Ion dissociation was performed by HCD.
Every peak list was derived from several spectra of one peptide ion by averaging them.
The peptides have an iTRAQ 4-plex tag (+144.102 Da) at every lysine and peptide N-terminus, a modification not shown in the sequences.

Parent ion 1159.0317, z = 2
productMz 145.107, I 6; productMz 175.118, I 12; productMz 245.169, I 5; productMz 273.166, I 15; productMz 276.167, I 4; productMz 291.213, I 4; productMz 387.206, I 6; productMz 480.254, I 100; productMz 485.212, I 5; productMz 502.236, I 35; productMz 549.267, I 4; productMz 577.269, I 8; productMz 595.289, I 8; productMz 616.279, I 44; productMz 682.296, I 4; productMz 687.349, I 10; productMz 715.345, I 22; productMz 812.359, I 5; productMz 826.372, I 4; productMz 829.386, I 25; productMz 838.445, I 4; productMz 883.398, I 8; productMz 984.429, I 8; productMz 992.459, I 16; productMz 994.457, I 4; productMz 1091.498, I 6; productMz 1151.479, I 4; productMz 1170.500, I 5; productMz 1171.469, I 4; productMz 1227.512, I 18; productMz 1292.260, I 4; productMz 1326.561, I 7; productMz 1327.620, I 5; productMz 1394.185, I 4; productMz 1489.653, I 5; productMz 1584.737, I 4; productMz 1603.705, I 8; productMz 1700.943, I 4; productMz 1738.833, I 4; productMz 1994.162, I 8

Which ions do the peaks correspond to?
y4: 480.254
b4: 616.279
b3: 502.236
b6: 829.386
b5: 715.345
b7: 992.459
b1: 273.166
y1: 175.118
a5: 687.349
y5-NH3: 577.269
intact tag: 145.107
b2: 387.206
a1: 245.169
b6-NH3: 812.359
b3-NH3: 485.212
y2: 276.167

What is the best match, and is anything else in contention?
{"QNDNVNYVGGETGGSSNGFTR": "almost certain"}

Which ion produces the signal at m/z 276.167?
The ion y2 gives the peak at m/z 276.167; it corresponds to the last 2 residues (TR), charge 1+.